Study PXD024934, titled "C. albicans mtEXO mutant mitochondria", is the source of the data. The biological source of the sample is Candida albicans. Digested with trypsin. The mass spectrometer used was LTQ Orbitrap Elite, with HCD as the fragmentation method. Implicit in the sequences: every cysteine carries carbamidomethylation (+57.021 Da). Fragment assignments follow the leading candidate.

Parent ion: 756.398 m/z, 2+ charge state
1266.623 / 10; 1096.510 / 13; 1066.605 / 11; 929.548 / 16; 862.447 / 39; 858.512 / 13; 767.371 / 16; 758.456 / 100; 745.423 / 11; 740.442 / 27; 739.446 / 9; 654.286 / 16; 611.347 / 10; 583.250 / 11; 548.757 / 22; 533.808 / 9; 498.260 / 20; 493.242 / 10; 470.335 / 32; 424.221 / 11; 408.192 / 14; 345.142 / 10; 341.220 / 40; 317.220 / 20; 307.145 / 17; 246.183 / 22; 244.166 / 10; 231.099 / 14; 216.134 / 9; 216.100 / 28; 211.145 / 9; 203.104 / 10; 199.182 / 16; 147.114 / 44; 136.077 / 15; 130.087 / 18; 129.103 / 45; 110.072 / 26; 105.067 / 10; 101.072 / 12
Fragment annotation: 147.114 [y1], 246.183 [y2], 317.220 [y3], 745.423 [y7], 858.512 [y8], 929.548 [y9], 1066.605 [y10], 533.808 [y10 2+], 216.100 [b2], 345.142 [b3], 583.250 [b5], 654.286 [b6], 767.371 [b7], 1096.510 [b10], 548.757 [b10 2+], 1266.623 [b12], 129.103 [y1-H2O], 130.087 [y1-NH3], 101.072 [Imm-Q], 110.072 [Imm-H]
Leading candidate: SQETHALSNQVAVK
Confidence: high
Also possible: -
Modifications: none
Monoisotopic mass: 1510.7740 Da
Share of listed intensity explained: 47%
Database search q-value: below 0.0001
Protein: Cta3p (CTA3, A0A1D8PF53)
Location: 755-768
Precursor neutral mass: 1510.781 Da
Stretches of unproven order: S1-Q2, S8-Q10